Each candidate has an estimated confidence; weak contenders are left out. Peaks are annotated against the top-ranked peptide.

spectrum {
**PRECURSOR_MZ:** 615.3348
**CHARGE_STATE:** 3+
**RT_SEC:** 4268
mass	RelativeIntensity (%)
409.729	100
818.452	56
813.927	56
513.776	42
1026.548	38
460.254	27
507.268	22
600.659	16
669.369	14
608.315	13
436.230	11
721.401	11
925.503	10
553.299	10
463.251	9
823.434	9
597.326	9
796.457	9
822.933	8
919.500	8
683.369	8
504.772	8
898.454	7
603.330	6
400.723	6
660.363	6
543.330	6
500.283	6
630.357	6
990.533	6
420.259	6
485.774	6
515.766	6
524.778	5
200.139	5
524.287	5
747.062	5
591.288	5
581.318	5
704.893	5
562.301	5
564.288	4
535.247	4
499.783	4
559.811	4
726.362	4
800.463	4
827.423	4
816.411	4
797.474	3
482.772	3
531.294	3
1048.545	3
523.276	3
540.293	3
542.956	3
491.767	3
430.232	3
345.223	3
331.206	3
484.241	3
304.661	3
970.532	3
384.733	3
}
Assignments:
ion	m/z
y3 +NFR	436.230
y4 +A	507.268
y5 +T	608.315
y5++	304.661
y6 +I	721.401
y7 +P	818.452
y7++	409.729
y8 +T	919.500
y8++	460.254
y9 +E	1048.545
y9++	524.778
y10++ +I	581.318
y15++	822.933
b2 +AK	200.139
b7	683.369
b8 +I	796.457
b9 +E	925.503
b9++	463.251
b10 +T	1026.548
b10++	513.776
b11++ +P	562.301
b13++ +IT	669.369
b14++ +A	704.893
y5-NH3	591.288
y7-H2O++	400.723
y9-H2O++	515.766
y15-H2O++	813.927
b10-H2O++	504.772
b11-H2O++	553.299
b13-H2O++	660.363
internal PSGEI	484.241
internal PSGEII	597.326
y15++ isotope	823.434
Match: AKPSGEIIETPITANFR, 99%
Chemical formula: C82H134N22O26
Mass error: -0.8 ppm
Intensity explained: 79%
Cleavages seen: 9 of 16
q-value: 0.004
Precursor neutral mass: 1842.983 Da
Order not fixed by the main ion series: A1-K2, P3-I7, N15-R17

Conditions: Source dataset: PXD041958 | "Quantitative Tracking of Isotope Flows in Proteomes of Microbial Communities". Experimental condition: organism: acid mine drainage microbial community; material: biofilm; time: time point 0; setting: laboratory bioreactor, 40 °C, aerobic. Proteins were subjected to digestion with trypsin. Mass spectrometer: LTQ Orbitrap Velos. Fragmentation method: CID.